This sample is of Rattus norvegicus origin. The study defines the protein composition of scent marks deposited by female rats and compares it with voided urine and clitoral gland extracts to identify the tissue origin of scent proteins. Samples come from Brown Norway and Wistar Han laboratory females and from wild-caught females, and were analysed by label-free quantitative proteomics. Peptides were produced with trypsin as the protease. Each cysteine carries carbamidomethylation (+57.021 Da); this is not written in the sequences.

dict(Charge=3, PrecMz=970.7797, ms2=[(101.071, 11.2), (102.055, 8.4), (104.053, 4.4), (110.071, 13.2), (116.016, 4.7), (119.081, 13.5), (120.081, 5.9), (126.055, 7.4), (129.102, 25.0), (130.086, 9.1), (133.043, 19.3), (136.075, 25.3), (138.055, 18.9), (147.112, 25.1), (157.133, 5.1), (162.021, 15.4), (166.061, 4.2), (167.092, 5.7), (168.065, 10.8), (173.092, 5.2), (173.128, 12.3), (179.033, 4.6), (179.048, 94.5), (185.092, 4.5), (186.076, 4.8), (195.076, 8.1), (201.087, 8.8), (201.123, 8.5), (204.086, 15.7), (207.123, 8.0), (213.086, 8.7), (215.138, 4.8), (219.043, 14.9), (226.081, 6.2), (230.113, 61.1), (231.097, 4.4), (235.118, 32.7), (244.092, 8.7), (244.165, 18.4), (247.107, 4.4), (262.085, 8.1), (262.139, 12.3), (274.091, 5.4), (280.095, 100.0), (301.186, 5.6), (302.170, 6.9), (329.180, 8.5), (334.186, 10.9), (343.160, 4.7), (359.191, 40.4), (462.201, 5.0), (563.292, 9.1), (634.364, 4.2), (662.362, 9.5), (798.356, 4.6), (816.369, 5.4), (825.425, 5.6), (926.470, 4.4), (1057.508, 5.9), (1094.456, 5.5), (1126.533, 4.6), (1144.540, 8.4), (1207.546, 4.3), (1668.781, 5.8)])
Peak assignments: 179.05 (y1 +C), 280.10 (y2 +T), 230.11 (b2 +TQ), 329.18 (b3 +V), 563.29 (b5 +PH), 662.36 (b6 +V), 825.43 (b7 +Y), 926.47 (b8 +T), 1057.51 (b9 +M), 1144.54 (b10 +S), 262.09 (y2-H2O), 462.20 (y4-H2O), 213.09 (b2-NH3), 1126.53 (b10-H2O), 1207.55 (b21-NH3++), 301.19 (a3), 634.36 (a6), 173.13 (internal-SI-CO), 185.09 (internal-SP), 201.12 (internal-SI), 207.12 (internal-PH-CO), 215.14 (internal-IT), 226.08 (internal-NE-H2O), 235.12 (internal-PH), 244.09 (internal-NE), 302.17 (internal-SIT), 334.19 (internal-VPH), 343.16 (internal-NEV), 359.19 (internal-TKE), 101.07 (imm(Q)), 102.06 (imm(E)), 104.05 (imm(M)), 110.07 (imm(H)), 133.04 (imm(C(cam))), 136.08 (imm(Y))
Plausible peptides: {"TQVPHVYTMSPTKEEMTQNEVSITC": "90%"}
Theoretical neutral mass: 2909.3245 Da
Bond coverage: 10 of 24
Specificity: one end was not made by the enzyme